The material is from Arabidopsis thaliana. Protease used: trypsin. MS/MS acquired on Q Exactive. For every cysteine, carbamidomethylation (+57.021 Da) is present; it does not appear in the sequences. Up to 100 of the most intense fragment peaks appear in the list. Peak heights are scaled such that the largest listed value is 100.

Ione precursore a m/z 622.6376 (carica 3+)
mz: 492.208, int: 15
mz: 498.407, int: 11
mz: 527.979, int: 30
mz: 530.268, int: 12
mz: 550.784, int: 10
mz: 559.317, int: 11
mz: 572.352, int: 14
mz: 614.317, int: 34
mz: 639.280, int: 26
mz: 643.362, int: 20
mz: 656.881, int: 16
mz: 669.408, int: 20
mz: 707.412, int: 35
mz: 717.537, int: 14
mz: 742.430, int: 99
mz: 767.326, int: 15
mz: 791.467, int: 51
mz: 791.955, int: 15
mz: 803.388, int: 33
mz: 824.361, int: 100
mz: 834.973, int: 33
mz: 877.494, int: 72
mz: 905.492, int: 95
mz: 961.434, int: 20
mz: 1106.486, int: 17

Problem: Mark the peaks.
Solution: 492.208 y4+, 639.280 y5+ +F, 767.326 y6+ +Q, 824.361 y7+ +G, 961.434 y8+ +H, 530.268 b4+, 643.362 b5+ +L, 742.430 b6+ +V, 905.492 b7+ +Y, 614.317 b10++ +HGQ, 1106.486 y9-H2O+, 877.494 a7+

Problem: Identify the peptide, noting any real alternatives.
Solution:
#1 RPFELVYHGQFDDSR	high, 99%

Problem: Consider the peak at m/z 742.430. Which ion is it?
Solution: At m/z 742.430 the ion is b6+, which denotes the first 6 residues (RPFELV), charge 1+.